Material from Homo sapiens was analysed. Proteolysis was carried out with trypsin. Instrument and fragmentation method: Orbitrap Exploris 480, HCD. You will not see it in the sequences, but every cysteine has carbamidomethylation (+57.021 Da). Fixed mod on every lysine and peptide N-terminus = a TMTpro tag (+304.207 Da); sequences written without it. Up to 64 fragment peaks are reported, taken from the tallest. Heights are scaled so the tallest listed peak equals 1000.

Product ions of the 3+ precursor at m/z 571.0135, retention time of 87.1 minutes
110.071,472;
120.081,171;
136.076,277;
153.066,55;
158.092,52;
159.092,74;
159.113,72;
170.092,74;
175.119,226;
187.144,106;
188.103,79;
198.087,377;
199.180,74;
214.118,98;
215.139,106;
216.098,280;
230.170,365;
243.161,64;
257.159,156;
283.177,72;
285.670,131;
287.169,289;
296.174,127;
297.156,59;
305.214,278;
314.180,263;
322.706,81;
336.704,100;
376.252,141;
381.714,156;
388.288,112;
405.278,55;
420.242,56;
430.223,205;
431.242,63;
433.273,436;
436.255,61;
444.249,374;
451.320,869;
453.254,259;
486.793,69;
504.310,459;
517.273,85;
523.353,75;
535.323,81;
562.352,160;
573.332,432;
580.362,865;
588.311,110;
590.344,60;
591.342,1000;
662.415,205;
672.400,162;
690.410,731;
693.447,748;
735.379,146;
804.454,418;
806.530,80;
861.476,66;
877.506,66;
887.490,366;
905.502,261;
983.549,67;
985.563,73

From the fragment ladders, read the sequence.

A neutral mass of 1710.019 Da follows from the precursor at m/z 571.0135 with charge 3+.

From the C-terminus, the y series, with water plus one proton (19.018) as its origin:
y1 451.320: +432.302 = K(+304.21)
y2 580.362: +129.042 = E
y3 693.447: +113.085 = L/I
y4 806.530: +113.083 = L/I
Subtracting the last y ion from MH+: 904.50 = a gap (residues unknown)

b ladder as read from the N-terminus, with a proton (1.007) as the base:
b1 433.273: +432.266 = Q with the terminal +304.21
b2 504.310: +71.037 = A
b3 591.342: +87.032 = S
b4 690.410: +99.068 = V
b5 804.454: +114.044 = N
b6 905.502: +101.048 = T

Matched to QASVNTIIEK, 1710.017 Da calc. Caveat: nothing in these steps tells L from I.

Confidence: very high, 99%
Labelled peaks: 591.342 b3, 451.320 y1, 580.362 y2, 693.447 y3, 690.410 b4, 504.310 b2, 433.273 b1, 573.332 b3-H2O, 804.454 b5, 198.087 internal NT-H2O, 887.490 b6-H2O, 216.098 internal NT, 305.214 intact tag, 905.502 b6, 662.415 a4, 672.400 b4-H2O, 562.352 y2-H2O, 187.144 internal TI-CO, 215.139 internal TI, 214.118 internal VN, 806.530 y4, 188.103 internal NT-CO, 877.506 a6, 405.278 a1